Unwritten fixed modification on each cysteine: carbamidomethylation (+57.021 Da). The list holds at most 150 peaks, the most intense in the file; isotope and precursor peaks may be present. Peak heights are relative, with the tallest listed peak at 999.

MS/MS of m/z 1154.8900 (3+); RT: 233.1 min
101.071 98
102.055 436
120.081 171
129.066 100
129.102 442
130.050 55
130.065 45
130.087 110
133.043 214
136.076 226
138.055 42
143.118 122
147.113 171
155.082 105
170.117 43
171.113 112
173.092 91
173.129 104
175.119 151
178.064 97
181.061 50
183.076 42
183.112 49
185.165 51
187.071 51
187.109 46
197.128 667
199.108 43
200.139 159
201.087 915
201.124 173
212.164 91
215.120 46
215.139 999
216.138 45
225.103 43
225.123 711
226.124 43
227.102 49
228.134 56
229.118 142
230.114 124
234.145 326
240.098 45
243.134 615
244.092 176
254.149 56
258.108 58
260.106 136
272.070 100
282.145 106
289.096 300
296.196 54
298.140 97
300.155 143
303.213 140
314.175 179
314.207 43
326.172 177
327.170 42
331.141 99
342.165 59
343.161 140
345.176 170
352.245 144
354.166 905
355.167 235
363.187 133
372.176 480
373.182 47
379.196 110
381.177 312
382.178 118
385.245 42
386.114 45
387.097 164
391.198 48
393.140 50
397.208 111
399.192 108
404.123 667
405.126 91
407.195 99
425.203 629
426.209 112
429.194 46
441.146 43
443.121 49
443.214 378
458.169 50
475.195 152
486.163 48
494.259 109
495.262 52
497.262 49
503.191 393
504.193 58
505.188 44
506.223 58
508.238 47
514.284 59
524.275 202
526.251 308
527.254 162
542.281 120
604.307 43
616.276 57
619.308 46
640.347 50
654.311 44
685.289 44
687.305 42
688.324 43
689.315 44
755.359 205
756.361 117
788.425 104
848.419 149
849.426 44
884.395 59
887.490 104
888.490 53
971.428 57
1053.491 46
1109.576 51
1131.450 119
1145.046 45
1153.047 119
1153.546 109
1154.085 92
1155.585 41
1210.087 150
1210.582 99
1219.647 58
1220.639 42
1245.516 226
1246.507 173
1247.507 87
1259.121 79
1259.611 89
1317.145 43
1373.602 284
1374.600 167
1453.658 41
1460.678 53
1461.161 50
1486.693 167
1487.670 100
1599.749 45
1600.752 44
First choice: ELEAVCQDVLSLLDNYLIKNCSETQYESK via the M+1 peak - 85%
Theoretical neutral mass: 3460.6378 Da
Share of listed intensity explained: 68%
Backbone bonds with an ion: 19 of 28
Protein match: 14-3-3 protein gamma (YWHAG, P61981)
Precursor neutral mass: 3461.648 Da (M+1 peak)
Assigned peaks:
147.113: y1
234.145: y2
363.187: y3
526.251: y4
654.311: y5
755.359: y6
884.395: y7
971.428: y8
1131.450: y9
1245.516: y10
1373.602: y11
687.305: y11++
1486.693: y12
1599.749: y13
1153.047: y19++
1259.121: y21++
1460.678: y24++
243.134: b2
372.176: b3
443.214: b4
542.281: b5
129.102: y1-H2O
130.087: y1-NH3
216.138: y2-H2O
345.176: y3-H2O
173.092: y3-H2O++
508.238: y4-H2O
225.123: b2-H2O
354.166: b3-H2O
425.203: b4-H2O
524.275: b5-H2O
102.055: a1
215.139: a2
514.284: a5
143.118: int AV-CO
171.113: int AV
173.129: int LS-CO
183.076: int EA-H2O
183.112: int LS-H2O
201.087: int EA
201.124: int LS
229.118: int LD
230.114: int TQ
244.092: int QD
260.106: int VC
282.145: int EAV-H2O
289.096: int CQ
296.196: int LSL-H2O
300.155: int EAV
314.207: int LSL
331.141: int AVC
343.161: int QDV
391.198: int NYL
393.140: int DNY
404.123: int CQD
503.191: int VCQD
506.223: int LDNY
101.071: immonium Q
133.043: immonium C(cam)
136.076: immonium Y
226.124: b2-H2O isotope
355.167: b3-H2O isotope
373.182: b3 isotope
405.126: int CQD isotope
426.209: b4-H2O isotope
504.193: int VCQD isotope
527.254: y4 isotope
756.361: y6 isotope
1153.546: y19++ isotope
1374.600: y11 isotope
1600.752: y13 isotope

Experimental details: Material from Homo sapiens was analysed. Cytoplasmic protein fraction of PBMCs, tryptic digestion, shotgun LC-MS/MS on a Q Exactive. Sample details: material: peripheral blood mononuclear cells; treatment: inflammatory stimulation; extract: cytoplasmic protein fraction; method: Q Exactive, shotgun LC-MS/MS. Peptides were generated by digestion with trypsin. The data were collected using HCD fragmentation.